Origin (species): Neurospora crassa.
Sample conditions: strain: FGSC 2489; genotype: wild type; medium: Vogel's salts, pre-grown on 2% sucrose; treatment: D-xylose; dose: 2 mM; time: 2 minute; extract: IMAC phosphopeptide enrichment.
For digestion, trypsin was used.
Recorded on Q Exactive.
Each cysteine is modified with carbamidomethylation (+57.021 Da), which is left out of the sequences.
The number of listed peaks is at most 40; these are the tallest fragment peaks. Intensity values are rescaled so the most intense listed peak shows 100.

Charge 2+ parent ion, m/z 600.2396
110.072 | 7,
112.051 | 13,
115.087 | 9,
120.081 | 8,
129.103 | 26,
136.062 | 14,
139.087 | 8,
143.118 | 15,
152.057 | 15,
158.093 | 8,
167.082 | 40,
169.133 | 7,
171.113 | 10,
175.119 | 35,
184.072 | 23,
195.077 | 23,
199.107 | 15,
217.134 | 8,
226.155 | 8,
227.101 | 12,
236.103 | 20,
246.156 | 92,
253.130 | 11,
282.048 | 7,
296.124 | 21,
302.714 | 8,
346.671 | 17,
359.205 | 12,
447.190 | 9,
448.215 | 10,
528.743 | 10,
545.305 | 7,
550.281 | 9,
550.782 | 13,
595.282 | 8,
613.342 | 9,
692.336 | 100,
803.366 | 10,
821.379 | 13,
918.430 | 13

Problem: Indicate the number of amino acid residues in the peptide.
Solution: A total of 10 residues.

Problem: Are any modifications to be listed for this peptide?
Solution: Yes, the peptide carries phosphorylation on S2.

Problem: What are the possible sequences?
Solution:
- NS(ph)PEPFSDAR, probability 0.99

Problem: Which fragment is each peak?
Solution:
  120.081 immonium F
  158.093 y1-17
  175.119 y1
  184.072 b2-98
  199.107 int PE-28
  227.101 int PE
  246.156 y2
  282.048 b2
  346.671 y6^2
  447.190 int PFSD
  448.215 y4
  595.282 y5
  692.336 y6
  803.366 y7-18
  821.379 y7
  918.430 y8

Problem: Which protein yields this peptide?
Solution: RRM domain-containing protein (NCU07421, Q7S1F3), residues 86 to 95.

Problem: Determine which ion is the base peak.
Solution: The ion observed at m/z 692.336 is y6. It represents the last 6 residues (PFSDAR), charge 1+.

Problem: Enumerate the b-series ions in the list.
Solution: b2.